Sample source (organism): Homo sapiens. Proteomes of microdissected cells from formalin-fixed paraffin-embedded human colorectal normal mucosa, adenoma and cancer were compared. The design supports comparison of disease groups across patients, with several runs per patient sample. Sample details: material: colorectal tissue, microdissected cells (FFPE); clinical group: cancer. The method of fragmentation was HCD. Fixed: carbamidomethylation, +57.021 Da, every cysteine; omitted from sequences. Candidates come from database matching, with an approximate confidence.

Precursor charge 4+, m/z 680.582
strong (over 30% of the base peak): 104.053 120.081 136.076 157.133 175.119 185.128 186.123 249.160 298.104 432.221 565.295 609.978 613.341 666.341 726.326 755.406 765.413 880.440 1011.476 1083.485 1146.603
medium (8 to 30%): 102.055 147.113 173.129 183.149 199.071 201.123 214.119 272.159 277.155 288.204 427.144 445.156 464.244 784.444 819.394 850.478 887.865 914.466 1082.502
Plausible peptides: {"ALSPNYDHVVLGGGQEAMDVTTTSTR": 0.90}
Modifications: none
Formula: C114H183N33O42S
Monoisotopic mass: 2718.2919 Da
Explained intensity: 51%
Backbone bonds with an ion: 10 of 25
Organism: Homo sapiens
Residues whose order the peaks leave open: A1-L2, P4-E16, T23-T25
Marked peaks: 175.119 y1 +R, 464.244 y4 +TST, 565.295 y5 +T, 666.341 y6 +T, 765.413 y7 +V, 880.440 y8 +D, 1011.476 y9 +M, 1082.502 y10 +A, 185.128 b2 +AL, 272.159 b3 +S, 819.394 b16 2+, 157.133 a2, 173.129 internal LS-CO, 201.123 internal LS, 102.055 imm(E), 104.053 imm(M), 136.076 imm(Y)